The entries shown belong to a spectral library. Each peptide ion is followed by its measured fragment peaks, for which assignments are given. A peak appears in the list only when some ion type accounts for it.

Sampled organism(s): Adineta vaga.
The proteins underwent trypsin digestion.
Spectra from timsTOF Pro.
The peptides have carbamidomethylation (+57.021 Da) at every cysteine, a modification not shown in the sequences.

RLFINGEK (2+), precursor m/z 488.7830
(253.1676,5)(b2-17) (389.2664,12)(a3) (417.2610,28)(b3) (502.3532,18)(a4) (530.3461,40)(b4)
(627.3676,12)(b5-17) (644.3900,31)(b5) (673.4172,25)(a6) (684.3895,7)(b6-17) (701.4119,43)(b6)
(802.4590,52)(a7) (813.4230,14)(b7-17) (830.4521,44)(b7) (976.5573,100)(precursor)
Chance of being right: 98%